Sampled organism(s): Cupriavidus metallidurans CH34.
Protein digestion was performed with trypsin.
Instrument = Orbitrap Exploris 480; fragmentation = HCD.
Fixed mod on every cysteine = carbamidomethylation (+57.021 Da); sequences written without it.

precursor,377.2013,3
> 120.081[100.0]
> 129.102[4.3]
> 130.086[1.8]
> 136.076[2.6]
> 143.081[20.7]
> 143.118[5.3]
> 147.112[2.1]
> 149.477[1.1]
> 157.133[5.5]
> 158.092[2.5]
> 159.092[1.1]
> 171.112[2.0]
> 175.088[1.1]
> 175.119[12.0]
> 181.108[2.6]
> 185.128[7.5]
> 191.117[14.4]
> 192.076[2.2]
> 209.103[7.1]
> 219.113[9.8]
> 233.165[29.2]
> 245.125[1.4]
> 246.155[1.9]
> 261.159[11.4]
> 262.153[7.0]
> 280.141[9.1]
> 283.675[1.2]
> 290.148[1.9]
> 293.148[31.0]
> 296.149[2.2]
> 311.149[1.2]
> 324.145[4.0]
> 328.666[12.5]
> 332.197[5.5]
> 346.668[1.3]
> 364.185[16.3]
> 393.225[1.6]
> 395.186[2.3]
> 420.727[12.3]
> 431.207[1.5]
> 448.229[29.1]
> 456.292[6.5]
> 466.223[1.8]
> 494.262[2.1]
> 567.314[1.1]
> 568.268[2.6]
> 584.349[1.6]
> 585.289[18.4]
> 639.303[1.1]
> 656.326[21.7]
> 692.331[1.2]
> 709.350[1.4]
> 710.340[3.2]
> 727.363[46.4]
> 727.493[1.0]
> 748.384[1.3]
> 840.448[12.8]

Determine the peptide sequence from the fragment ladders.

A neutral mass of 1128.582 Da follows from the precursor at m/z 377.2013 with charge 3+.

y series, read from the C-terminus, starting from water plus a proton (19.018):
y1 175.119: +156.101 = R
y2 262.153: +87.034 = S
y3 448.229: +186.076 = W
y4 585.289: +137.060 = H
y5 656.326: +71.037 = A
y6 727.363: +71.037 = A
y7 840.448: +113.085 = L/I
What remains between the final y ion and the whole peptide (MH+)? 289.14 = an unresolved gap

b series, N-terminal end first, starting from the mass of a proton (1.007):
b2 143.081: +142.074 = a gap consistent with A + A
b3 290.148: +147.067 = F

Partial sequence: [gap 142.074]FLAAHWSR. I and L are not distinguished.

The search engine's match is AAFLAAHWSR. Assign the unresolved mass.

142.074 Da is AA, whose residues add up to 142.074.
Peptide mass: 1128.583 Da (calculated).

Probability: 0.99
Marked peaks:
| m/z | ion |
|---|---|
| 175.119 | y1 |
| 262.153 | y2 |
| 448.229 | y3 |
| 585.289 | y4 |
| 293.148 | y4^2 |
| 656.326 | y5 |
| 328.666 | y5^2 |
| 727.363 | y6 |
| 364.185 | y6^2 |
| 840.448 | y7 |
| 420.727 | y7^2 |
| 494.262 | y8^2 |
| 143.081 | b2 |
| 290.148 | b3 |
| 158.092 | y1-NH3 |
| 245.125 | y2-NH3 |
| 431.207 | y3-NH3 |
| 568.268 | y4-NH3 |
| 639.303 | y5-NH3 |
| 709.350 | y6-H2O |
| 710.340 | y6-NH3 |
| 157.133 | LA-CO internal |
| 181.108 | AH-CO internal |
| 185.128 | LA internal |
| 191.117 | AF-CO internal |
| 209.103 | AH internal |
| 219.113 | AF internal |
| 233.165 | FL-CO internal |
| 261.159 | FL internal |
| 280.141 | AAH internal |
| 296.149 | HW-CO internal |
| 324.145 | HW internal |
| 332.197 | AFL internal |
| 393.225 | LAAH internal |
| 395.186 | AHW internal |
| 466.223 | AAHW internal |
| 120.081 | imm F |
| 159.092 | imm W |